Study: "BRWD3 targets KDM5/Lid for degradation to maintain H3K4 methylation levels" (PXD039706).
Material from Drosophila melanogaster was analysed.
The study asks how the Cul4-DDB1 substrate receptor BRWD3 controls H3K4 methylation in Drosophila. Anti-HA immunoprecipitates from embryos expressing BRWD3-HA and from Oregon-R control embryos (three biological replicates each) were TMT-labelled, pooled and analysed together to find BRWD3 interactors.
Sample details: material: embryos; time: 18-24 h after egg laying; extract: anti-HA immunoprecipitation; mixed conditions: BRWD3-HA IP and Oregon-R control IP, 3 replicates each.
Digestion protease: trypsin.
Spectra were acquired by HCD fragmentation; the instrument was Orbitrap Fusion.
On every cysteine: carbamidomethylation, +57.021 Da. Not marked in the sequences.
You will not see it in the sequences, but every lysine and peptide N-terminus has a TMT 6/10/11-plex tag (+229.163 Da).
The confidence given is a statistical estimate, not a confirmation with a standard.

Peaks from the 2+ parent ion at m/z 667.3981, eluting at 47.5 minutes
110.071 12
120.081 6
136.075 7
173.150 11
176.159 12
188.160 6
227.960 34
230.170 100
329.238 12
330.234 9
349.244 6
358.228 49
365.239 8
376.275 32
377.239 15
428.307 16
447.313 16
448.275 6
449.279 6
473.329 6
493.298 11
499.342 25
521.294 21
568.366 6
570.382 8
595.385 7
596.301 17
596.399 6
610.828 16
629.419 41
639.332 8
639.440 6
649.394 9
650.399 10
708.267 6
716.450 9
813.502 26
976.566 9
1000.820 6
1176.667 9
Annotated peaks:
y_1 +K	376.275
y_4 +PGV	629.419
y_5 +S	716.450
y_6 +P	813.502
y_7 +Y	976.566
b_1 +Q	358.228
b_2 +Y	521.294
a_1	330.234
a_2	493.298
imm Y	136.075
tag ion	230.170
Candidates, best first:
* QYPSPGVK, firm, 99%
Mods: only the fixed ones | Formula: C56[13C]8H102N12[15N]2O16 | Calculated monoisotopic mass: 1332.7807 Da | Error: +0.7 ppm | Matched intensity: 50% | Observed mass: 1332.782 Da